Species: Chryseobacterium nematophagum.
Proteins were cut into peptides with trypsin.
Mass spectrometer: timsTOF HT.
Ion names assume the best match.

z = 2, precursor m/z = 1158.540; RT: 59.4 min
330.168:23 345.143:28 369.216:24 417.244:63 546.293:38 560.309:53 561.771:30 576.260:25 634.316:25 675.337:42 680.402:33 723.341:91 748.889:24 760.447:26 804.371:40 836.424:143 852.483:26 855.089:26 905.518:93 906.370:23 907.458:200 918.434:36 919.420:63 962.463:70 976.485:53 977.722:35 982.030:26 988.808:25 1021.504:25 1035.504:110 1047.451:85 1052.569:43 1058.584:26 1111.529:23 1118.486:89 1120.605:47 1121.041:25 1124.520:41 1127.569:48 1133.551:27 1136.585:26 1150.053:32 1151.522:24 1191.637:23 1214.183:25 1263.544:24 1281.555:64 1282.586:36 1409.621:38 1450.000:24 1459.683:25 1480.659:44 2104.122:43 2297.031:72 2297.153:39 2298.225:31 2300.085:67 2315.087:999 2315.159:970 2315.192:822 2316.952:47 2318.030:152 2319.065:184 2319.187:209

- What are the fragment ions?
  417.244 = y_3 | 546.293 = y_4 | 576.260 = b_5 | 675.337 = y_5 | 723.341 = b_6 | 804.371 = y_6 | 836.424 = b_7 | 907.458 = b_8 | 918.434 = y_7 | 1035.504 = b_9 | 1047.451 = y_8 | 1118.486 = y_9 | 1263.544 = y_10-H2O | 1281.555 = y_10 | 1409.621 = y_11 | 1480.659 = y_12

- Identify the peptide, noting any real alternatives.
  AVFEEFLAQYAENEEELER [very high]

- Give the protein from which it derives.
  Polyribonucleotide nucleotidyltransferase (pnp, A0A3M7TIS5), residues 278 to 296.